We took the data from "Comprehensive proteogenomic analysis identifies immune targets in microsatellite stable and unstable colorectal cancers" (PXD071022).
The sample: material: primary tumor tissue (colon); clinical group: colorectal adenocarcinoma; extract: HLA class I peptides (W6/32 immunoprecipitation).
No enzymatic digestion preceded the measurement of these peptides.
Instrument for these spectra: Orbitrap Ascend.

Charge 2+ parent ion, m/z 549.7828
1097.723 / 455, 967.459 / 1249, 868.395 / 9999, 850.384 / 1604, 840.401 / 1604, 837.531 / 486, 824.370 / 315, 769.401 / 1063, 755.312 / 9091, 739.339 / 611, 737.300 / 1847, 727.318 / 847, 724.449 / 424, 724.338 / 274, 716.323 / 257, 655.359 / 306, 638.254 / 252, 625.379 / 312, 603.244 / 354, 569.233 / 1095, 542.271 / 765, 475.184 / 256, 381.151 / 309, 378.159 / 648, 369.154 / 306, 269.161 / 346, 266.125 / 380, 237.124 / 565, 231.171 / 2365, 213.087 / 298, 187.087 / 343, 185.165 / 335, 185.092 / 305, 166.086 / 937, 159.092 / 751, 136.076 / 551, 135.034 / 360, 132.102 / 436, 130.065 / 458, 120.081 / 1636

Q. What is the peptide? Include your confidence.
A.
  HQDSTWIVL | 0.99

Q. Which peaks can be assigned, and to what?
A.
* 132.102 = y1 +L
* 231.171 = y2 +V
* 266.125 = b2 +HQ
* 381.151 = b3 +D
* 569.233 = b5 +ST
* 755.312 = b6 +W
* 378.159 = b6(2+)
* 868.395 = b7 +I
* 967.459 = b8 +V
* 737.300 = b6-18
* 369.154 = b6-18(2+)
* 850.384 = b7-18
* 727.318 = a6
* 840.401 = a7
* 159.092 = Imm-W

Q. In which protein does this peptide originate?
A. Growth arrest-specific protein 6 (GAS6, Q14393), residues 340 to 348.

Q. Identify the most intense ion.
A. m/z: 868.395 | Ion: b7 | Description: the first 7 residues (HQDSTWI), charge 1+

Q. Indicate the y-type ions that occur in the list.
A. y1 and y2.